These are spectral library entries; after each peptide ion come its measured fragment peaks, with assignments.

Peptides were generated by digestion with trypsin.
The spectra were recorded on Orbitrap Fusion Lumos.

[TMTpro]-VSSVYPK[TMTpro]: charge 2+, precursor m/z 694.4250
226.811	50	?
226.827	181	?
230.170	152	?
230.183	18	?
232.178	38	?
248.194	18	?
305.214	168	cleaved tag
357.193	21	?
376.227	21	?
376.288	146	a1
388.288	65	?
389.237	40	?
390.304	22	?
391.248	26	?
393.255	61	?
404.282	327	b1
408.262	23	?
418.300	40	?
419.258	21	?
436.255	47	?
451.321	153	y1
468.278	21	?
491.316	94	b2
537.302	21	?
547.347	88	?
548.372	999	y2
550.353	29	a3
552.366	26	?
556.321	26	?
560.334	72	b3-H2O
578.346	193	b3
581.359	35	?
608.341	35	?
649.421	117	a4
659.403	79	b4-H2O
666.395	147	?
677.417	455	b4
685.417	39	precursor-H2O++
711.436	319	y3
721.424	21	?
722.429	30	?
745.435	19	?
810.506	28	y4
812.486	83	a5
822.465	20	b5-H2O
829.460	20	?
836.473	28	?
840.477	538	b5
851.531	21	?
897.539	62	y5
937.523	18	b6
952.582	24	?
955.535	21	?
984.566	158	y6
1003.567	20	?
1083.645	41	?
1155.668	18	?
1156.676	26	?
1158.682	41	?
1214.710	53	?
1226.704	197	?
1228.706	221	?
1230.710	267	?
1232.724	422	?
Match confidence: firm, 99%

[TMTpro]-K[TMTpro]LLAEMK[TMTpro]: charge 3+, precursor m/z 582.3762
226.826	192	?
230.170	377	?
232.176	38	?
233.187	47	?
243.425	24	?
305.214	169	cleaved tag
322.242	28	?
323.225	52	?
355.264	51	?
369.262	175	b1++
388.288	69	?
411.806	75	?
424.288	35	?
425.233	27	?
425.305	27	?
425.805	156	b2++
451.319	347	y1
452.283	93	?
468.347	38	?
482.345	210	b3++
517.866	110	b4++
566.327	100	?
580.391	55	?
598.388	74	?
633.908	26	?
647.903	85	b6++
656.911	34	?
685.399	35	?
695.480	74	?
758.479	163	?
782.439	288	y4
792.499	342	?
793.494	427	?
794.499	614	?
795.502	999	?
806.558	60	?
808.568	69	?
810.000	35	?
850.599	35	b2
853.481	37	?
859.501	49	?
877.591	38	?
879.602	67	?
895.521	124	y5
934.544	70	?
963.684	40	b3
991.561	61	?
1002.574	244	?
1004.564	259	?
1006.638	36	?
1008.590	763	?
1034.724	28	b4
1138.693	35	?
1139.677	44	?
1163.761	47	b5
1285.784	39	?
1351.817	46	?
1355.818	26	?
1360.833	82	?
1422.847	190	?
1426.845	227	?
1430.867	283	?
1434.880	558	?
1436.875	217	?
Match confidence: firm, 99%

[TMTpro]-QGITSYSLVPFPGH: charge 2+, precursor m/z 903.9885
110.071	38	imm. H
156.076	319	y1
213.098	114	y2
217.133	32	PF-CO internal
223.082	11	?
226.821	141	?
245.128	60	PF internal
264.144	21	?
292.140	30	y3-H2O
302.193	12	?
305.217	11	cleaved tag
310.150	999	y3
320.122	11	?
352.719	15	?
378.222	15	?
387.229	14	?
399.201	27	PFPG internal
421.172	16	?
433.272	100	b1
457.217	85	y4
468.759	49	?
490.295	62	b2
503.272	19	?
512.274	72	?
521.279	46	?
536.261	22	?
554.271	230	y5
568.816	31	?
575.383	29	a3
603.378	162	b3
643.307	12	?
653.341	26	y6
660.185	12	?
704.425	117	b4
745.345	20	?
773.449	59	b5-H2O
791.457	121	b5
926.522	51	a6
936.513	57	b6-H2O
954.523	86	b6
1013.557	29	a7
1023.539	138	b7-H2O
1041.552	284	b7
1108.633	18	?
1126.641	87	a8
1136.626	206	b8-H2O
1154.636	281	b8
1225.711	46	a9
1235.698	19	b9-H2O
1253.704	322	b9
1432.206	11	?
1497.830	20	b11
1651.857	14	?
Match confidence: firm, 99%